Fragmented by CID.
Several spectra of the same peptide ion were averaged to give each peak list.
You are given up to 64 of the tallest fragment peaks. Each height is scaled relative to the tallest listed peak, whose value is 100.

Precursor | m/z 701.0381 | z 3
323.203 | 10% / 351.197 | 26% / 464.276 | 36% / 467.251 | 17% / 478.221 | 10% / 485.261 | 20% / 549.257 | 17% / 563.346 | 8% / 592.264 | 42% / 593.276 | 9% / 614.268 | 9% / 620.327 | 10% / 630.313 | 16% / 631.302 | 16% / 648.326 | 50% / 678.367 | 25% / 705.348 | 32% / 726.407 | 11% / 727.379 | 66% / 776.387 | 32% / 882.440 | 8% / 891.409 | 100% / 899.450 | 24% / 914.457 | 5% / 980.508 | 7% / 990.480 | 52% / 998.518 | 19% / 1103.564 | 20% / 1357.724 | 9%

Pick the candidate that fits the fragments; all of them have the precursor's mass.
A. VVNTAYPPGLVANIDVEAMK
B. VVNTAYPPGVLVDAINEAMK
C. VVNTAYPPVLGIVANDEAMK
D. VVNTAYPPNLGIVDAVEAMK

B
Compare the matched b and y ions: 7 for A, 12 for B, 7 for C and 5 for D.

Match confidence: 0.99
Peaks accounted for: 351.20 (internal-PPGV), 464.28 (internal-PPGVL), 467.25 (b5-H2O), 478.22 (y4), 485.26 (b5), 563.35 (internal-PPGVLV), 592.26 (y5), 593.28 (y5+i), 620.33 (a6), 631.30 (b6-NH3), 648.33 (b6), 705.35 (y6), 727.38 (y14^2), 776.39 (y7), 891.41 (y8), 899.45 (b9), 980.51 (b10-H2O), 990.48 (y9), 998.52 (b10), 1103.56 (y10)